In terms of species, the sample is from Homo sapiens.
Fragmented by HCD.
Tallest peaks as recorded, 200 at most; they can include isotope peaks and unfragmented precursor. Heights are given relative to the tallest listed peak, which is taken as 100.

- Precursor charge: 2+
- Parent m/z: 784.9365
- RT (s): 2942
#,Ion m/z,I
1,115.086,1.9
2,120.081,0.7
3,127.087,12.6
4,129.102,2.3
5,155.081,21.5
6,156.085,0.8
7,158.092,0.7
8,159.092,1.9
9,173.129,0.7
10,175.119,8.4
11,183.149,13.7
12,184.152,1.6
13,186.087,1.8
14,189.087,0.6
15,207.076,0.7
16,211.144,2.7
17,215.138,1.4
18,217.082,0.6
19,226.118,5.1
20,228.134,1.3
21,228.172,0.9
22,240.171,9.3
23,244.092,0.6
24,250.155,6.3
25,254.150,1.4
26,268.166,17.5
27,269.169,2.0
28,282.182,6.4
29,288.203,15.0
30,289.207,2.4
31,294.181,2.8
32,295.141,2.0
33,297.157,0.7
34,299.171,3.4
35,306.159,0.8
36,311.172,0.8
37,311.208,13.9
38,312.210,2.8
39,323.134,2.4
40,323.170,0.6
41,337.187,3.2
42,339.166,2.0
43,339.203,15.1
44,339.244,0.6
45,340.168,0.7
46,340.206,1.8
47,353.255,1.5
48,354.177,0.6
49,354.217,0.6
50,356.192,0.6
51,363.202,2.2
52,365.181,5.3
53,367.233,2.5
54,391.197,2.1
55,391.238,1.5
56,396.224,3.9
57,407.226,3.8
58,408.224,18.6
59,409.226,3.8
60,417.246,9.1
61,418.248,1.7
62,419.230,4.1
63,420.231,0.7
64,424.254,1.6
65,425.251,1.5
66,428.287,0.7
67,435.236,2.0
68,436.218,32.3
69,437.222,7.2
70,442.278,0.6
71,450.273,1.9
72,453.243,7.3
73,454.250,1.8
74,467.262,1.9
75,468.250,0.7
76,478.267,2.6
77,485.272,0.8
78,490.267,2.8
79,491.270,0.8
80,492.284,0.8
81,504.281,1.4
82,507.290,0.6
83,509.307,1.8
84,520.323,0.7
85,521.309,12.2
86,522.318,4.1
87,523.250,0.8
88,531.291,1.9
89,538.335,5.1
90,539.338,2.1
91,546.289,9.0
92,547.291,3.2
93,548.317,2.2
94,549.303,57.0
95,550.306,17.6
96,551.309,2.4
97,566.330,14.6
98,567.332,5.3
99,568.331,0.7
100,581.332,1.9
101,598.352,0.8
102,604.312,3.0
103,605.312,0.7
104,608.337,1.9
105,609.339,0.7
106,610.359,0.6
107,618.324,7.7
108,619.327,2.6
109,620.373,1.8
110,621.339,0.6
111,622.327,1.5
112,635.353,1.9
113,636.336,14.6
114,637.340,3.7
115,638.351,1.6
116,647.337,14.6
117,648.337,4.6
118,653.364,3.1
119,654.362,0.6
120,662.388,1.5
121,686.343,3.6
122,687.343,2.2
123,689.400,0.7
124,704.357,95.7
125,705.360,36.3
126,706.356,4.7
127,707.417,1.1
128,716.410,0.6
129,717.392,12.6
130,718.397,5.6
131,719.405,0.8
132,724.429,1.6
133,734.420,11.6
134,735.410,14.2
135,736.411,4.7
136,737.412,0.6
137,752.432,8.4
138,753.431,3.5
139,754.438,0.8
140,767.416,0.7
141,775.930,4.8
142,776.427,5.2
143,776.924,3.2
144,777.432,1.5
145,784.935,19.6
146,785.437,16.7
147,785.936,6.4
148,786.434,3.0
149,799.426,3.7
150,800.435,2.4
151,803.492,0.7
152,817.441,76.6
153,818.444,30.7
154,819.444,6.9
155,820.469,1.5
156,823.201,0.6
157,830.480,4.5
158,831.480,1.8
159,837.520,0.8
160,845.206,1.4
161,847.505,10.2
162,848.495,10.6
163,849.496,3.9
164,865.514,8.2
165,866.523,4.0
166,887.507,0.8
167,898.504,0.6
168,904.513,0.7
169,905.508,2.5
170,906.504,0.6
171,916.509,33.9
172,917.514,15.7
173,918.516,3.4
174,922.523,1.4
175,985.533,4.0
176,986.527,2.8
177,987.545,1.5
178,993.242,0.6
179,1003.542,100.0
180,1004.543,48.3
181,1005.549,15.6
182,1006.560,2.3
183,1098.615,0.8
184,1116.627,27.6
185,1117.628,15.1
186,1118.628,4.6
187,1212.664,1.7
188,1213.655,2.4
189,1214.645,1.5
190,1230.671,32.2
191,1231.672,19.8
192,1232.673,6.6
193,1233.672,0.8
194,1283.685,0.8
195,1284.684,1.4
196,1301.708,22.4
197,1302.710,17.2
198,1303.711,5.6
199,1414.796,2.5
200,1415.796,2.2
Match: GPIANLSVLGTEELR (near certain)
Precursor error: +0.9 ppm | Matched intensity: 86% | Bonds covered: 13 of 14 | Species: Homo sapiens
Assignments:
127.087: a2
155.081: b2
156.085: b2 iso1
158.092: y1-NH3
175.119: y1
183.149: internal PI-CO
184.152: internal PI-CO iso1
186.087: internal AN
211.144: internal PI
228.134: internal NL
240.171: a3
250.155: b3-H2O
268.166: b3
269.169: b3 iso1
282.182: internal PIA
288.203: y2
289.207: y2 iso1
299.171: internal IAN
311.208: a4
312.210: a4 iso1
339.203: b4
340.206: b4 iso1
396.224: internal PIAN
417.246: y3
418.248: y3 iso1
425.251: a5
435.236: b5-H2O
436.218: b5-NH3
437.222: b5-NH3 iso1
453.243: b5
454.250: b5 iso1
509.307: internal PIANL
538.335: a6
539.338: a6 iso1
546.289: y4
547.291: y4 iso1
548.317: b6-H2O
549.303: b6-NH3
550.306: b6-NH3 iso1
551.309: b6-NH3 iso2
566.330: b6
567.332: b6 iso1
568.331: b6 iso2
635.353: b7-H2O
636.336: b7-NH3
637.340: b7-NH3 iso1
647.337: y5
648.337: y5 iso1
653.364: b7
654.362: b7 iso1
686.343: y6-H2O
687.343: y6-H2O iso1
704.357: y6
705.360: y6 iso1
734.420: b8-H2O
735.410: b8-NH3
736.411: b8-NH3 iso1
737.412: b8-NH3 iso2
752.432: b8
753.431: b8 iso1
754.438: b8 iso2
775.930: prec-H2O²⁺
776.427: prec-NH3²⁺
776.924: prec-NH3²⁺ iso1
777.432: prec-NH3²⁺ iso2
784.935: prec²⁺
785.437: prec²⁺ iso1
785.936: prec²⁺ iso2
786.434: prec²⁺ iso3
799.426: y7-H2O
800.435: y7-H2O iso1
817.441: y7
818.444: y7 iso1
819.444: y7 iso2
837.520: a9
847.505: b9-H2O
848.495: b9-NH3
849.496: b9-NH3 iso1
865.514: b9
866.523: b9 iso1
898.504: y8-H2O
905.508: b10-NH3
906.504: b10-NH3 iso1
916.509: y8
917.514: y8 iso1
918.516: y8 iso2
985.533: y9-H2O
1003.542: y9
1004.543: y9 iso1
1005.549: y9 iso2
1006.560: y9 iso3
1098.615: y10-H2O
1116.627: y10
1117.628: y10 iso1
1118.628: y10 iso2
1212.664: y11-H2O
1230.671: y11
1231.672: y11 iso1
1232.673: y11 iso2
1233.672: y11 iso3
1283.685: y12-H2O
1284.684: y12-NH3
1301.708: y12
1302.710: y12 iso1
1303.711: y12 iso2
1414.796: y13
1415.796: y13 iso1